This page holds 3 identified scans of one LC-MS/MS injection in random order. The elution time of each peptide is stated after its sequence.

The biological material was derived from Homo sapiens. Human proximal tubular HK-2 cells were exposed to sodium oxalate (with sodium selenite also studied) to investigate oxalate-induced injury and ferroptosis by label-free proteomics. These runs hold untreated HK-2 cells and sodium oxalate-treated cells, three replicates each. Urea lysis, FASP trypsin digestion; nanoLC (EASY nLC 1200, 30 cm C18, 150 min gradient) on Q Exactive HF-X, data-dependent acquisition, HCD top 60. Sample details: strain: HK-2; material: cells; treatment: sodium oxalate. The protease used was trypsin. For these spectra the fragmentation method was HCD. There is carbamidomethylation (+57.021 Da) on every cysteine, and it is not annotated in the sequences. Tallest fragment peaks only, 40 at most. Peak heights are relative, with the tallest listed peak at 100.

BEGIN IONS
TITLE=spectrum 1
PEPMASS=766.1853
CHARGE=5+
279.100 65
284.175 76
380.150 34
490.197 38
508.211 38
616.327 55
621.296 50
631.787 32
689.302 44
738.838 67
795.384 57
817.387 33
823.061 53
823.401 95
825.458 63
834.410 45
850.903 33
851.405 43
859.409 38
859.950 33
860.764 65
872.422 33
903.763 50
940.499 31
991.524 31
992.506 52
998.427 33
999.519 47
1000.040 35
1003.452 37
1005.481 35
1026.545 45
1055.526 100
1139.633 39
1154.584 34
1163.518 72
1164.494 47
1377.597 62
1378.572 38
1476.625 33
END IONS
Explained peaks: 279.100 -> b(2)+, 284.175 -> y(2)+, 380.150 -> b(3)+, 490.197 -> b(4)-H2O+, 508.211 -> b(4)+, 621.296 -> b(5)+, 631.787 -> y(10)++, 689.302 -> y(11)++, 738.838 -> y(12)++, 795.384 -> y(13)++, 817.387 -> b(7)-NH3+, 823.061 -> y(21)+++, 823.401 -> y(21)+++ isotope, 834.410 -> b(7)+, 850.903 -> y(14)-NH3++, 851.405 -> y(14)-NH3++ isotope, 859.409 -> y(14)++, 860.764 -> y(22)+++, 872.422 -> y(7)+, 1003.452 -> y(8)+, 1005.481 -> b(9)+, 1377.597 -> y(11)+
First choice: DYTQINVGNLELSANHNILQIVDVCMESEKDHK - 99%
Retention time: 132.7 min

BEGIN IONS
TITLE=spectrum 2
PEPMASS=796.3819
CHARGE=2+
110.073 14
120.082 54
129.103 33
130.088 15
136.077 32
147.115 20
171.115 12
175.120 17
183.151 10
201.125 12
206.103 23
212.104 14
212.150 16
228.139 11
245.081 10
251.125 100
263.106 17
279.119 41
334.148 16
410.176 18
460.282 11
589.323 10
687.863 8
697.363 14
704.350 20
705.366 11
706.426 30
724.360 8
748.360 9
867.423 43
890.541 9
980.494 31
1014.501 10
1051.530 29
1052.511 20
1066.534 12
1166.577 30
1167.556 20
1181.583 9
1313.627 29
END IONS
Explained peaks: 120.082 -> immonium F, 129.103 -> y(1)-H2O+, 130.088 -> y(1)-NH3+, 136.077 -> immonium Y, 147.115 -> y(1)+, 245.081 -> int DE, 251.125 -> a(2)+, 263.106 -> int FD, 279.119 -> b(2)+, 410.176 -> int FFD, 460.282 -> y(4)+, 589.323 -> y(5)+, 704.350 -> y(6)+, 867.423 -> y(7)+, 980.494 -> y(8)+, 1051.530 -> y(9)+, 1166.577 -> y(10)+, 1313.627 -> y(11)+
First choice: MFFDALYDEDVVK - 99%
Retention time: 109.5 min

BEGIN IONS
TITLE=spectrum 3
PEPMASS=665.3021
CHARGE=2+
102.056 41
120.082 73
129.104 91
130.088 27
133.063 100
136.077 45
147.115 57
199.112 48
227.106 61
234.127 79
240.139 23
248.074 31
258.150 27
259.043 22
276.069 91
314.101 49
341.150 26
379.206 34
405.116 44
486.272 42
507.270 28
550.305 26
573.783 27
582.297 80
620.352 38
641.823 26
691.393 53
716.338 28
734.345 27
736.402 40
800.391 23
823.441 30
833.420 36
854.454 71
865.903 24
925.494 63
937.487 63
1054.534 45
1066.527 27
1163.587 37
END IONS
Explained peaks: 102.056 -> immonium E, 129.104 -> y(1)-H2O+, 130.088 -> y(1)-NH3+, 136.077 -> immonium Y, 147.115 -> y(1)+, 248.074 -> a(2)+, 276.069 -> b(2)+, 379.206 -> y(3)+, 405.116 -> b(3)+, 507.270 -> y(4)+, 620.352 -> y(5)+, 691.393 -> y(6)+, 854.454 -> y(7)+, 925.494 -> y(8)+, 1054.534 -> y(9)+
First choice: DCEAYALQMTK - 99%
Apparently also in the isolation window: EKEEFAVPENSSVQQFK [z=3] - 258.150 -> b(2)+, 550.305 -> y(4)+, 734.345 -> b(6)+, 823.441 -> y(7)+, 833.420 -> b(7)+, 937.487 -> y(8)+, 1066.527 -> y(9)+, 1163.587 -> y(10)+
Retention time: 30.0 min